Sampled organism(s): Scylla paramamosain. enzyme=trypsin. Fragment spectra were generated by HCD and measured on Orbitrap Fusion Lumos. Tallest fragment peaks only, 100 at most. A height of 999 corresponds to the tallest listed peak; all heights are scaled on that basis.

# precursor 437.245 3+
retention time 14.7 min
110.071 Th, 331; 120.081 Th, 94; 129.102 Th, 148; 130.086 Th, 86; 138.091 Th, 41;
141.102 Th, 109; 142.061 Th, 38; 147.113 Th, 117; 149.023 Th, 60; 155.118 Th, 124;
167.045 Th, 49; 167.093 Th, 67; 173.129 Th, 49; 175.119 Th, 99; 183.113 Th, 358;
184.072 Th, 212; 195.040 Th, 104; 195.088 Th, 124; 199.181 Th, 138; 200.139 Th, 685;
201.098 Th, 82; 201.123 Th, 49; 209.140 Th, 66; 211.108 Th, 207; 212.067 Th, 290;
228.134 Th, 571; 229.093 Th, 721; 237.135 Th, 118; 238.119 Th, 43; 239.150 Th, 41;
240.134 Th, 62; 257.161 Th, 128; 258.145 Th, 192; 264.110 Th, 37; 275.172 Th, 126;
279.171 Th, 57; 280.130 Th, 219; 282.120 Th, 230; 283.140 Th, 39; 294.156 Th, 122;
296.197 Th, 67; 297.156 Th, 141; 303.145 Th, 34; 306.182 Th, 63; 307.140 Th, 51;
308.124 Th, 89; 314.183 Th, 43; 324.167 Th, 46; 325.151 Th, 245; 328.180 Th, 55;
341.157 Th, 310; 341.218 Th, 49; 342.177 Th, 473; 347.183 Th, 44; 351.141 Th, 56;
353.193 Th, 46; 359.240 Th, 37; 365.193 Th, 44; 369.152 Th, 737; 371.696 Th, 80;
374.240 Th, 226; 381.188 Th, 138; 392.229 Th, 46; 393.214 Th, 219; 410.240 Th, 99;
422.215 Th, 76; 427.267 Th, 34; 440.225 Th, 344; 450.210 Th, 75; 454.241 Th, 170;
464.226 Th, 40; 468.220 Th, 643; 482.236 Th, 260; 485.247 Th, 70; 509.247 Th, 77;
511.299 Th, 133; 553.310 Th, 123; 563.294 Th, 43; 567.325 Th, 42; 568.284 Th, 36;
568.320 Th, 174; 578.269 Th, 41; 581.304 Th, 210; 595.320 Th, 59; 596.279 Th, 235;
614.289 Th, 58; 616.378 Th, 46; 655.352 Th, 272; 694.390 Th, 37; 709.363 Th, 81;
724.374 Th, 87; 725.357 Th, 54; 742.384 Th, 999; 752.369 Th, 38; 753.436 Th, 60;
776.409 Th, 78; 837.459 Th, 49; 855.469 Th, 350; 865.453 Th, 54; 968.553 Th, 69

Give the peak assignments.
110.07 immonium H | 129.10 y1-H2O | 130.09 y1-NH3 | 138.09 y2 2+ | 147.11 y1 | 200.14 a2 | 211.11 b2-NH3 | 228.13 b2 | 257.16 y2-H2O | 258.15 y2-NH3 | 264.11 internal-SGH-H2O | 275.17 y2 | 282.12 internal-SGH | 294.16 internal-GHV | 314.18 a3 | 324.17 b3-H2O | 325.15 b3-NH3 | 328.18 y6 2+ | 341.22 internal-NLI | 342.18 b3 | 365.19 internal-HVQ | 369.15 internal-SSGH | 371.70 y7 2+ | 374.24 y3 | 381.19 internal-SGHV | 422.22 internal-GHVQ | 511.30 y4 | 568.32 y5 | 655.35 y6 | 724.37 y7-H2O | 725.36 y7-NH3 | 742.38 y7 | 837.46 y8-H2O | 855.47 y8 | 968.55 y9

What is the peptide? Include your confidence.
INNLISSGHVQK
Estimated confidence: secure